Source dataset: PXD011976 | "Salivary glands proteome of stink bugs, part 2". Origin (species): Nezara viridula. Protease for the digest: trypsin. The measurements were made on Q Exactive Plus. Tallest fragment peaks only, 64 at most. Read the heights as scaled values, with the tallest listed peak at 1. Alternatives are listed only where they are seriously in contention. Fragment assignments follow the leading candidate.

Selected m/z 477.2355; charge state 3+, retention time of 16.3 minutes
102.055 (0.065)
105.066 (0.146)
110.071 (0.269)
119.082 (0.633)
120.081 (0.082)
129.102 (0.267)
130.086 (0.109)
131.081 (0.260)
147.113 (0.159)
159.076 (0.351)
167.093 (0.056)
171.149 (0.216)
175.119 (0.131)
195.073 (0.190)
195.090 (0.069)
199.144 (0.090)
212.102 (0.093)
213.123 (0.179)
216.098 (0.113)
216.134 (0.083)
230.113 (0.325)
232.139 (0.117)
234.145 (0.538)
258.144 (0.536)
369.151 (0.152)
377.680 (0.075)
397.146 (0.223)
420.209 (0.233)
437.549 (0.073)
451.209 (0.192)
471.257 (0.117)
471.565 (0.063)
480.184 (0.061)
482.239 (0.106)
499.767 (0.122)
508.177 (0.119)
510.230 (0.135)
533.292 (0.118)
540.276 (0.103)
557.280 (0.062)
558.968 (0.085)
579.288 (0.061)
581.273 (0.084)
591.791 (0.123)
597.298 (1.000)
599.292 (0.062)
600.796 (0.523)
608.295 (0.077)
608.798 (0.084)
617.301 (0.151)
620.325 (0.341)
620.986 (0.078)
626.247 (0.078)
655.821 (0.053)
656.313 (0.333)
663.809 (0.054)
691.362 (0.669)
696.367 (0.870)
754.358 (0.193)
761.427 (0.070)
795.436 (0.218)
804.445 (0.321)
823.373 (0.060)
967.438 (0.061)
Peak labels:
mz,ion
147.113,y1
234.145,y2
420.209,y4
533.292,y5
620.325,y6
691.362,y7
804.445,y8
471.257,y9^2
499.767,y10^2
557.280,y11^2
600.796,y12^2
230.113,b2
626.247,b6
129.102,y1-H2O
130.086,y1-NH3
216.134,y2-H2O
258.144,y5-H2O^2
591.791,y12-H2O^2
655.821,y13-H2O^2
656.313,y13-NH3^2
212.102,b2-H2O
131.081,internal AS-CO
159.076,internal AS
167.093,internal GH-CO
195.090,internal GH
216.098,internal QS
397.146,internal SN(deam)GH
102.055,imm. E
110.071,imm. H
First choice: TQSN(deam)GHIASLGESK
Reliability: confident, 99%
Modifications: deamidation on N4 | Chemical formula: C58H96N18O24 | Calculated monoisotopic mass: 1428.6845 Da | Cleavages seen: 11 of 13 | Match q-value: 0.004 | Species: Nezara viridula | Precursor neutral mass: 1428.685 Da | Stretches of unproven order: T1-Q2, G11-E12